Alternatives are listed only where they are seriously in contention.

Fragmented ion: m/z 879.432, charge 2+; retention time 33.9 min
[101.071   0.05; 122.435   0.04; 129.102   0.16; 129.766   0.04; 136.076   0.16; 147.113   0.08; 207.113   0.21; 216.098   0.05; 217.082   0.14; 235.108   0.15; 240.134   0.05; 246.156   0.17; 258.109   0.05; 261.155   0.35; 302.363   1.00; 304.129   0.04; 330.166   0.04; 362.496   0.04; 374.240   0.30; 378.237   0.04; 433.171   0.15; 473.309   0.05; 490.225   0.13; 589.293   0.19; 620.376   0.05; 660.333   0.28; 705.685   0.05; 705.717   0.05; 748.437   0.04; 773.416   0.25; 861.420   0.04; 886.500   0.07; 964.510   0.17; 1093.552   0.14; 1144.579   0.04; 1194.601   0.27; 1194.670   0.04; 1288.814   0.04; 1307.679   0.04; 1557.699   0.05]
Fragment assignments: {"147.113": "y1", "261.155": "y2", "374.240": "y3", "473.309": "y4", "620.376": "y5", "748.437": "y6", "964.510": "y8", "1093.552": "y9", "1194.601": "y10", "1307.679": "y11", "235.108": "b2", "129.102": "y1-H2O", "589.293": "y10-NH3++", "304.129": "b3-H2O", "433.171": "b4-H2O", "207.113": "a2", "217.082": "SE internal", "258.109": "EQ internal", "330.166": "SEL internal", "101.071": "imm Q", "136.076": "imm Y"}
Sequence: AYSELTESEQFVINK
Conf.: very strong, 99%
Also possible: none close
Formula: C78H120N18O28 | Theoretical neutral mass: 1756.8519 Da | Observed mass: 1756.849 Da | Order taken from the database: A1-Y2, S3-E4, S8-E9

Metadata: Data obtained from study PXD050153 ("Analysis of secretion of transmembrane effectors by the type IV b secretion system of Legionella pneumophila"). This one is from Legionella pneumophila. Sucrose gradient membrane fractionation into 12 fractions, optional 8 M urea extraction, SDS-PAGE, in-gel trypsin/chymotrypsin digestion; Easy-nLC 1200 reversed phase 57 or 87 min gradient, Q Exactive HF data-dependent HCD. Proteolysis: trypsin. Fragmented using HCD.